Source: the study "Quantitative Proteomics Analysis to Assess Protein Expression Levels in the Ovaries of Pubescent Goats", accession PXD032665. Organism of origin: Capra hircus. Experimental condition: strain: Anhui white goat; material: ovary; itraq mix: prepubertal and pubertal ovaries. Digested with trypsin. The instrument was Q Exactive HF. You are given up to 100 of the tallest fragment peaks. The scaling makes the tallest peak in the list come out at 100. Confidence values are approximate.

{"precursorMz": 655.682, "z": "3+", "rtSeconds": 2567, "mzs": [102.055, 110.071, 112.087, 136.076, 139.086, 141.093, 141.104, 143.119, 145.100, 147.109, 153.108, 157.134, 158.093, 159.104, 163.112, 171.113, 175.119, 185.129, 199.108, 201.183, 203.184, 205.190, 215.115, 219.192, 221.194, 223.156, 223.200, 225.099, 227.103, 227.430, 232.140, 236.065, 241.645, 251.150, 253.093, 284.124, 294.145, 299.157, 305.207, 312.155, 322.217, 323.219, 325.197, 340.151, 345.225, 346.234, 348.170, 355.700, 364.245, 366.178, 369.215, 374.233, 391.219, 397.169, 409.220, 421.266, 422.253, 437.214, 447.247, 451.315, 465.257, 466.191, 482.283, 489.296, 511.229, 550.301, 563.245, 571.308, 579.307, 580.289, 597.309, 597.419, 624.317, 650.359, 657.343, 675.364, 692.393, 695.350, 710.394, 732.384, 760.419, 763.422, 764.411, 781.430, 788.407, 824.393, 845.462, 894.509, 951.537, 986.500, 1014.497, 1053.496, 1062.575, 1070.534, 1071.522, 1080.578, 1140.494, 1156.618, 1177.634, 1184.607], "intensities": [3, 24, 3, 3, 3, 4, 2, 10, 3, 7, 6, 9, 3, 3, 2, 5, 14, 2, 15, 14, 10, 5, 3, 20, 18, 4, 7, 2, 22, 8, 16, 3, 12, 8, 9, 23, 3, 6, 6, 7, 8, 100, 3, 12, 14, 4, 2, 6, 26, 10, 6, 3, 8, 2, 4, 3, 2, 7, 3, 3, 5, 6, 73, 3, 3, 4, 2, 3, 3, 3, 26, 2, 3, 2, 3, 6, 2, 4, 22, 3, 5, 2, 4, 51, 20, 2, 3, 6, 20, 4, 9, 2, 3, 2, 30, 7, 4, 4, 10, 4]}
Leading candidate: (+304.21)-Q(-17.03)DLGSPEGIALDHLGR (0.65)
Observed mass: 1964.024 Da
Ions assigned: 482.28 [y4+]; 781.43 [y7+]; 1071.52 [b8+]; 597.31 [y5+]; 110.07 [immonium H]; 284.12 [int(PEG)]; 227.10 [int(PE)]; 710.39 [y6+]; 951.54 [y9+]; 788.41 [b5+]; 232.14 [y2+]; 199.11 [int(PE-CO)]; 345.23 [y3+]; 175.12 [y1+]; 241.65 [y4++]; 143.12 [int(LG-CO)]; 366.18 [int(LDH)]; 1177.63 [y11+]; 253.09 [int(DH)]; 1014.50 [b7+]; 157.13 [int(IA-CO)]; 391.22 [y7++]; 251.15 [int(HL)]; 1080.58 [y10+]; 437.21 [int(ALDH)]; 894.51 [y8+]; 355.70 [y6++]; 299.16 [y5++]; 465.26 [y4-NH3+]; 171.11 [int(LG)]; 1156.62 [a9+]; 223.16 [int(HL-CO)]; 764.41 [y7-NH3+]; 1184.61 [b9+]; 102.06 [immonium E]; 1062.58 [y10-H2O+]; 624.32 [y12-NH3++]; 580.29 [y5-NH3+]; 158.09 [y1-NH3+]; 112.09 [immonium R-NH3]; 215.12 [y2-NH3+]; 185.13 [int(IA)]; 763.42 [y7-H2O+]; 225.10 [int(DH-CO)]